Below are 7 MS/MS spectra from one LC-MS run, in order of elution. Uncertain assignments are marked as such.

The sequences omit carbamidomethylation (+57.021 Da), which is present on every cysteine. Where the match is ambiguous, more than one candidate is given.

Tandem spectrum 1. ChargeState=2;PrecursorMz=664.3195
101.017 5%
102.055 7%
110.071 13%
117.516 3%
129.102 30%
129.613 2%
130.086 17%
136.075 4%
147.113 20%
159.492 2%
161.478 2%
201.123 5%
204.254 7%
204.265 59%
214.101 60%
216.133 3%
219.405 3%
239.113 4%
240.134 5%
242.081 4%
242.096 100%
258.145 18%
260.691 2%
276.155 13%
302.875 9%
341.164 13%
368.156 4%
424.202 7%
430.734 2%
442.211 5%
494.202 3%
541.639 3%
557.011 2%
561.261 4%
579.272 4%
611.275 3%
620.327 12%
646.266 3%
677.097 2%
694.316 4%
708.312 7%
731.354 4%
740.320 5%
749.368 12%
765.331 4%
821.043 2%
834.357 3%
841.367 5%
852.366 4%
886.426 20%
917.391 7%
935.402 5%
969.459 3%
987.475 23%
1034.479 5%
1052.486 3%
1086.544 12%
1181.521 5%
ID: TPPPGEESKQ(+0.98)EK
Probability correct: 0.45
Not ruled out: none of these (confidence 0.55)
Annotated peaks:
m/z 102.06: Imm-E
m/z 129.10: y1-18
m/z 130.09: y1-17
m/z 147.11: y1
m/z 258.15: y2-18
m/z 276.16: y2
m/z 561.26: b6-18
m/z 579.27: b6
m/z 620.33: y5
m/z 708.31: b7
m/z 731.35: y6-18
m/z 749.37: y6
m/z 1034.48: b10-18
m/z 1052.49: b10
m/z 1181.52: b11

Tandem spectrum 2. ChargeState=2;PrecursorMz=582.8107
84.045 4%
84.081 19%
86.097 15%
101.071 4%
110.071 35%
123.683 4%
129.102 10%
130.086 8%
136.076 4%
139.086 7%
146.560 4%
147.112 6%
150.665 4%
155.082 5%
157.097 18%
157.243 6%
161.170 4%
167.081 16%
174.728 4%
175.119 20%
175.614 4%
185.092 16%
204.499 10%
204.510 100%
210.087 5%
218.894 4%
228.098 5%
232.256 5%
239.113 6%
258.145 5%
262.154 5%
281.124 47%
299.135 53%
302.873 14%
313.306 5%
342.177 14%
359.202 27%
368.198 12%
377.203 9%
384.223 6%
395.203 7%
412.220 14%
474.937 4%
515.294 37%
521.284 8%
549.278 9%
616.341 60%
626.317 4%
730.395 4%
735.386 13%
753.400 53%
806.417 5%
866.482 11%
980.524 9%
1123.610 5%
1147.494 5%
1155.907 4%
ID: (+26.02)-ASNLHTGVPSR
Probability correct: 0.90
Precursor error: +1.8 ppm
Bonds covered: 8 of 10
Source protein: Immunoglobulin kappa chain variable 15-103 (Igkv15-103, A0A140T8P3)
Protein's organism: Mus musculus
Annotated peaks:
m/z 86.10: Imm-L/I
m/z 110.07: Imm-H
m/z 157.10: a2
m/z 167.08: b2-18
m/z 175.12: y1
m/z 185.09: b2
m/z 239.11: int(HT)
m/z 258.15: int(TGV)
m/z 262.15: y2
m/z 281.12: b3-18
m/z 299.14: b3
m/z 342.18: y3-17
m/z 359.20: y3
m/z 368.20: y7-18^2+
m/z 377.20: y7^2+
m/z 384.22: a4
m/z 395.20: b8-17^2+
m/z 412.22: b4
m/z 515.29: y5
m/z 521.28: a5
m/z 549.28: b5
m/z 616.34: y6
m/z 735.39: y7-18
m/z 753.40: y7
m/z 806.42: b8
m/z 866.48: y8
m/z 980.52: y9

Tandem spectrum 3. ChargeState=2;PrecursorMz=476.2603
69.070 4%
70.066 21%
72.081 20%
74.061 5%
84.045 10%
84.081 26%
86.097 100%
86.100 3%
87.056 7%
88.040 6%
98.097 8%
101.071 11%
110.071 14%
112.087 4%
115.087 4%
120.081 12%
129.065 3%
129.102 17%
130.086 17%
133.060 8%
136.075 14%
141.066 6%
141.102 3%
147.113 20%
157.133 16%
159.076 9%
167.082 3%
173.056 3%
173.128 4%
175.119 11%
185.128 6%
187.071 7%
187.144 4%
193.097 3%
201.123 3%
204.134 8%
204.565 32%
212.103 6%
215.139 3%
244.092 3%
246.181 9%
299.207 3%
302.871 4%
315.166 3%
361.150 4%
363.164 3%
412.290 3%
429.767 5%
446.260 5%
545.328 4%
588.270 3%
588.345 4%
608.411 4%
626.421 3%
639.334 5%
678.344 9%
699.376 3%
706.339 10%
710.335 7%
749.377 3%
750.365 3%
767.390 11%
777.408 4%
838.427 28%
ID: IAQLEEVK with a sodium ion in place of a proton (+21.982 Da); the site is not settled
Probability correct: 0.90
Source protein: ATP synthase peripheral stalk subunit b, mitochondrial (Atp5pb, Q9CQQ7)
Protein's organism: Mus musculus
Annotated peaks:
m/z 72.08: Imm-V
m/z 84.05: Imm-E-18
m/z 84.08: Imm-K-17
m/z 86.10: Imm-L/I
m/z 101.07: Imm-Q
m/z 129.10: y1-18
m/z 130.09: y1-17
m/z 147.11: y1
m/z 157.13: a2
m/z 185.13: b2
m/z 246.18: y2
m/z 639.33: y5
m/z 678.34: a6
m/z 706.34: b6
m/z 749.38: y6-18
m/z 750.37: y6-17
m/z 767.39: y6
m/z 838.43: y7

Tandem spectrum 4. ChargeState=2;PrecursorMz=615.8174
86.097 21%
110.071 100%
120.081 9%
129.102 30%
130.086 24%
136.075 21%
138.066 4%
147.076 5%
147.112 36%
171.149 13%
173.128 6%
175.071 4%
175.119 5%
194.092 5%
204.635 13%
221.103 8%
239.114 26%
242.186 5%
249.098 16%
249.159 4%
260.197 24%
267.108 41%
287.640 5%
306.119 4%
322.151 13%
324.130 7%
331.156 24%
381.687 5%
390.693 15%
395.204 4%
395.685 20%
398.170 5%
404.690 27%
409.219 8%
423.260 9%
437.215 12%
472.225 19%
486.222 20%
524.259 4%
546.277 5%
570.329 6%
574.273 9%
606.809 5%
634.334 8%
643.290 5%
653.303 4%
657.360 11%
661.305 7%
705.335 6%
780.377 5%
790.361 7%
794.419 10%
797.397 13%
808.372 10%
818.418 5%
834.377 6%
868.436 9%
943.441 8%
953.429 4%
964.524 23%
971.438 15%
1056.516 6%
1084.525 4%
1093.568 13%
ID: not identified

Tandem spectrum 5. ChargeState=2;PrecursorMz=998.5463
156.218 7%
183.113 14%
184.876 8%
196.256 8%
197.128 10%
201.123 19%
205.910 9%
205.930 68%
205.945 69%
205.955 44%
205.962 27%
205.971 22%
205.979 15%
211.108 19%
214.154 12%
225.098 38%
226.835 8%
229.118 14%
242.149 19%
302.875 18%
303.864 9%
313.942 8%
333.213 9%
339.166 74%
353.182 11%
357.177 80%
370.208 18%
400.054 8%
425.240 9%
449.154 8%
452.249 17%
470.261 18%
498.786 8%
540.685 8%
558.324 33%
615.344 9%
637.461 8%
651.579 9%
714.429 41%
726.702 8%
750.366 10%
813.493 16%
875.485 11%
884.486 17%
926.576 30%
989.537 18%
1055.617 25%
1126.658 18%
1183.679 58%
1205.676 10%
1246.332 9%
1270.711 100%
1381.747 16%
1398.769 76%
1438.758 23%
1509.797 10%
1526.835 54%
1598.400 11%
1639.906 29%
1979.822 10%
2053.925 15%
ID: Q(+0.98)VQLQQSGAELVRPGASVK
Probability correct: 0.99
Precursor error: +1.6 ppm
Bonds covered: 13 of 18
Annotated peaks:
m/z 201.12: a2
m/z 211.11: b2-18
m/z 214.15: int(QL-28)
m/z 229.12: b2
m/z 242.15: int(QL)
m/z 333.21: y3
m/z 339.17: b3-18
m/z 357.18: b3
m/z 370.21: int(QLQ)
m/z 452.25: b4-18
m/z 470.26: b4
m/z 558.32: y6
m/z 714.43: y7
m/z 813.49: y8
m/z 875.49: y17-18^2+
m/z 884.49: y17^2+
m/z 926.58: y9
m/z 989.54: precursor-18^2+
m/z 1055.62: y10
m/z 1126.66: y11
m/z 1183.68: y12
m/z 1270.71: y13
m/z 1381.75: y14-17
m/z 1398.77: y14
m/z 1438.76: b13
m/z 1509.80: y15-17
m/z 1526.84: y15
m/z 1639.91: y16

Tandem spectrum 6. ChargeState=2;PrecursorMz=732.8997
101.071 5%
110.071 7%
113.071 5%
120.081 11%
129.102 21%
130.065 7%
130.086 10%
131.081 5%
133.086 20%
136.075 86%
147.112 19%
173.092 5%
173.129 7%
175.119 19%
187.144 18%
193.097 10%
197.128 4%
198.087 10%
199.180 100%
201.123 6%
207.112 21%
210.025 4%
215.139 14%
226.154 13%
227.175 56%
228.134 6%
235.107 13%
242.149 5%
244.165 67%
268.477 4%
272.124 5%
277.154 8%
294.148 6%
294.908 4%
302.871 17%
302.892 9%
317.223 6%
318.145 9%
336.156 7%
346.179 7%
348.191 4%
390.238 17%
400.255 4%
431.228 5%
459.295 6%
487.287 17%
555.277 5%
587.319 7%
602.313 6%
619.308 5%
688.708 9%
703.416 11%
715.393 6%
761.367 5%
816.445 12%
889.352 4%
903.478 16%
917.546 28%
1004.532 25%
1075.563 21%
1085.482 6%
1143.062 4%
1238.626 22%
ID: LIYATSTLDSGVPK
Probability correct: 0.75
Not ruled out: none of these (confidence 0.25)
Annotated peaks:
m/z 129.10: y1-18
m/z 130.09: y1-17
m/z 136.08: Imm-Y
m/z 147.11: y1
m/z 173.09: int(AT)
m/z 187.14: int(TL-28)
m/z 197.13: int(VP)
m/z 199.18: a2
m/z 207.11: int(YA-28)
m/z 215.14: int(TL)
m/z 226.15: y2-18
m/z 227.18: b2
m/z 235.11: int(YA)
m/z 244.17: y2
m/z 277.15: int(IY)
m/z 318.15: int(YAT-18)
m/z 336.16: int(YAT)
m/z 348.19: int(IYA)
m/z 390.24: b3
m/z 400.26: y4
m/z 487.29: y5
m/z 602.31: y6
m/z 715.39: y7
m/z 816.45: y8
m/z 903.48: y9
m/z 1004.53: y10
m/z 1075.56: y11
m/z 1238.63: y12

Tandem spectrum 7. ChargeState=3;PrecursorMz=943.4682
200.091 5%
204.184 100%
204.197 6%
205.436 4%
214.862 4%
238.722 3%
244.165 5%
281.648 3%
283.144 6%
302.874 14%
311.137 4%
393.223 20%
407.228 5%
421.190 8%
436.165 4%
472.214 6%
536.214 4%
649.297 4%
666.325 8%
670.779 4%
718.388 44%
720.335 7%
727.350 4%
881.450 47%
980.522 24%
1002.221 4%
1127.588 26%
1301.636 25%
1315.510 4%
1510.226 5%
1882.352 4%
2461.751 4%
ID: VIN(+0.98)SCHRQMAEIAVNAVLTVADMER
Probability correct: 0.30
Not ruled out: VINSCHRQMAEIAVNAVLTVADMER as its M+1 isotope (confidence 0.10); VINSCHRQMAEIAVN(+0.98)AVLTVADMER (confidence 0.05); none of these (confidence 0.55)
Deamidation and a 13C precursor both add about 1 Da.
Annotated peaks, taking the likeliest candidate:
m/z 311.14: y5^2+
m/z 720.34: y6
m/z 1127.59: y20^2+

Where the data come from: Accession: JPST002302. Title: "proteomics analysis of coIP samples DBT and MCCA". Sample origin: Mus musculus. Recorded for this sample: genotype: wild type; treatment: IgG control pull-down. Proteolytic enzyme: trypsin. The measurements used Q Exactive as the mass spectrometer and HCD for fragmentation.